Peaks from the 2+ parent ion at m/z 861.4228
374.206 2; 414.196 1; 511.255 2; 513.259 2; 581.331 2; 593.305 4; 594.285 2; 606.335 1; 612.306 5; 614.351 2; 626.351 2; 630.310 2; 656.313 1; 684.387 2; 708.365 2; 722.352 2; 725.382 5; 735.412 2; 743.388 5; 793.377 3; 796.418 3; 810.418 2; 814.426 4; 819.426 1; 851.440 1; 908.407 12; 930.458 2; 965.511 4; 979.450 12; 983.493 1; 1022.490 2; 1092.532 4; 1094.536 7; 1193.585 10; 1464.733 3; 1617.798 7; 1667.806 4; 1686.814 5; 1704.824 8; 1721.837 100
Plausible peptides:
#1 EQGK(hib)TLADAEGDVFR, probability 0.90
Modifications: hydroxyisobutyrylation on K4; Share of listed intensity explained: 73%; Bond coverage: 8 of 14; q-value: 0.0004; Neutral mass: 1720.831 Da
Annotated peaks: 593.305 (y5), 722.352 (y6), 793.377 (y7), 908.407 (y8), 979.450 (y9), 1092.532 (y10), 1193.585 (y11), 1464.733 (y13), 630.310 (b5), 743.388 (b6), 814.426 (b7), 511.255 (b4-H2O), 612.306 (b5-H2O), 725.382 (b6-H2O), 796.418 (b7-H2O), 1721.837 (prec)

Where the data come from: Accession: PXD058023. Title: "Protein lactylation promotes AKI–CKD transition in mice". The sample originates from Mus musculus. The sample: material: kidney. Proteins were digested with trypsin. Instrument for these spectra: timsTOF Pro. Multiply charged fragments may be listed at their singly charged m/z, since the data were charge-deconvoluted.